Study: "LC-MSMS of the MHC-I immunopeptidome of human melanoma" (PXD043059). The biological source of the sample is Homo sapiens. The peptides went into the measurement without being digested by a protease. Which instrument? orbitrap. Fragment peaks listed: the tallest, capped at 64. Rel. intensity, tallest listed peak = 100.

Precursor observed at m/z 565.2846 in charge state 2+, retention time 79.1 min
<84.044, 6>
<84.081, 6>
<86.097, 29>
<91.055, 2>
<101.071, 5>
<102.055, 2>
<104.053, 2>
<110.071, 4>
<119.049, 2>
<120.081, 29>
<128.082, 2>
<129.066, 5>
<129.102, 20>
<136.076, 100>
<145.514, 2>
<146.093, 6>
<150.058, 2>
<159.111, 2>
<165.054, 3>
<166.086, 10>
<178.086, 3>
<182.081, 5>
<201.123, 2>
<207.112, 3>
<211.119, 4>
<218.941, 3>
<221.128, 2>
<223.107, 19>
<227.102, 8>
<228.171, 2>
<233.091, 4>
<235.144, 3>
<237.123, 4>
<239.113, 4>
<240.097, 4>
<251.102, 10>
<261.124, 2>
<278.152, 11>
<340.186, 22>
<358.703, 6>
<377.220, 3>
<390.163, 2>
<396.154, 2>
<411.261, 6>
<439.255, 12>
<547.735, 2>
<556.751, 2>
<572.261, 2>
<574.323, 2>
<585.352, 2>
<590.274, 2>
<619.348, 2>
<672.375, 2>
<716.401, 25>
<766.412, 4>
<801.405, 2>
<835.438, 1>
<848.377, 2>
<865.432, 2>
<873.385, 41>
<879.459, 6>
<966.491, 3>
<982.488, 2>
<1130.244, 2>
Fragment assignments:
84.044 → immonium E-H2O
84.081 → immonium K-NH3
86.097 → immonium L/I
102.055 → immonium E
104.053 → immonium M
136.076 → immonium Y
150.058 → y1
223.107 → a2
227.102 → internal PE
228.171 → internal VK
233.091 → b2-H2O
251.102 → b2
261.124 → y2-NH3
278.152 → y2
340.186 → internal PEL
358.703 → y6^2
377.220 → y3
390.163 → internal YPE
396.154 → b3-H2O
439.255 → internal PELV
619.348 → y5
716.401 → y6
879.459 → y7
966.491 → y8
Best hit: YSYPELVKM - 99%
PTMs: none
Molecular formula: C53H80N10O15S
Theoretical neutral mass: 1128.5525 Da
Precursor error: +1.9 ppm
Explained intensity: 58%
Bonds covered: 7 of 8
Protein match: Uncharacterized protein C5orf34 (C5orf34, Q96MH7)
Residues: 326-334
Observed mass: 1128.555 Da
Residues the ladder does not order: E5-L6